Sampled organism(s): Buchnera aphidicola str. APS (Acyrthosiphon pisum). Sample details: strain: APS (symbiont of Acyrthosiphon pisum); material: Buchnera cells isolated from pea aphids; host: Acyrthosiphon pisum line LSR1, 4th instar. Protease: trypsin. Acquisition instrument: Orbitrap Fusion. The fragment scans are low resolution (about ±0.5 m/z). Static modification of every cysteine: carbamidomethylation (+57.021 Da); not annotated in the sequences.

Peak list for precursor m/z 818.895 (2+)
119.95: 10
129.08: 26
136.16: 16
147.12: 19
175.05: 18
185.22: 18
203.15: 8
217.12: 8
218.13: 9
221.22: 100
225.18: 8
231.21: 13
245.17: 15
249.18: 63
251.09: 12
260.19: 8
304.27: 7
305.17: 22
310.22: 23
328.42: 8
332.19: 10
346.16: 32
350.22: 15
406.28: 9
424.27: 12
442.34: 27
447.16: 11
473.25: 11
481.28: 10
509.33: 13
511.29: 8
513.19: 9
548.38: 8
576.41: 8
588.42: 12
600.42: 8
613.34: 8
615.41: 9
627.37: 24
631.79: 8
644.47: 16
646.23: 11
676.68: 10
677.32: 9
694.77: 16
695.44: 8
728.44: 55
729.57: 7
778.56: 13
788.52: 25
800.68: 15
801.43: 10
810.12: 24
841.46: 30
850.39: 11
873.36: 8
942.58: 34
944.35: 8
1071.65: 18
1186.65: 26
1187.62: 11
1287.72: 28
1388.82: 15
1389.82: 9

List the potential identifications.
1. TFTTDETITNAHSAK	near certain

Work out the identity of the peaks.
y1-H2O (129.08), y1 (147.12), y2 (218.13), a2 (221.22), b2-H2O (231.21), b2 (249.18), y3 (305.17), b3-H2O (332.19), b3 (350.22), y4-H2O (424.27), y4 (442.34), b5-H2O (548.38), y6 (627.37), y12^2 (644.47), b6-H2O (677.32), b6 (695.44), y7 (728.44), y7 M+1 (729.57), parent-H2O^2 (810.12), y8 (841.46), y9 (942.58), y10 (1071.65), y11 (1186.65), y11 M+1 (1187.62), y12 (1287.72), y13 (1388.82), y13 M+1 (1389.82)

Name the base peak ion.
The signal at m/z 221.22 is annotated a2: the first 2 residues (TF), charge 1+, minus CO.

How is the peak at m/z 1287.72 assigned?
The peak at m/z 1287.72 comes from y12, that is, the last 12 residues (TDETITNAHSAK), charge 1+.

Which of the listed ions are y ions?
y1, y2, y3, y4, y6, y7, y8, y9, y10, y11, y12 and y13.